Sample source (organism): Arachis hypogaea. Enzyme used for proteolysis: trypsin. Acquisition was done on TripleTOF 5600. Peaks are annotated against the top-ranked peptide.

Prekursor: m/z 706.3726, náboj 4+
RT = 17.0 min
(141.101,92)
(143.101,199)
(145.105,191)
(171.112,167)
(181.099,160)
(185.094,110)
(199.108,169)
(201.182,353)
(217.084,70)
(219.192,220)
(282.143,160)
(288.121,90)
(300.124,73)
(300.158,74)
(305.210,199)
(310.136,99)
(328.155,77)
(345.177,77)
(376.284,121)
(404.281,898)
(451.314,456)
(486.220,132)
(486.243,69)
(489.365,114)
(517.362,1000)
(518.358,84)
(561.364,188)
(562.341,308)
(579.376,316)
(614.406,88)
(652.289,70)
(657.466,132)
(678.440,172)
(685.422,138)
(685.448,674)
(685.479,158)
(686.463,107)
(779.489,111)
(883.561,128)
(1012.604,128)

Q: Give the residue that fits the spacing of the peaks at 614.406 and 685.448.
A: The separation is 71.042, consistent with alanine (A) at residue mass 71.037.

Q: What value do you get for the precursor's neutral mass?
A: The expression (m/z − 1.00728) × 4 evaluates to 2821.461 Da.

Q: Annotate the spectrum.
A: 451.314 = y1; 579.376 = y2; 678.440 = y3; 779.489 = y4; 404.281 = b1; 517.362 = b2; 614.406 = b3; 685.448 = b4; 883.561 = b6; 1012.604 = b7; 561.364 = y2-18; 562.341 = y2-17; 376.284 = a1; 489.365 = a2; 171.112 = internal PT-28; 199.108 = internal PT; 486.220 = internal PTTAD; 305.210 = cleaved tag

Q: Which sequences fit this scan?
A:
1. (itraq8)-VLPAPTEQTSEPTTADTTVQK(itraq8) [99%]

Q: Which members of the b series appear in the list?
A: b1, b2, b3, b4, b6 and b7.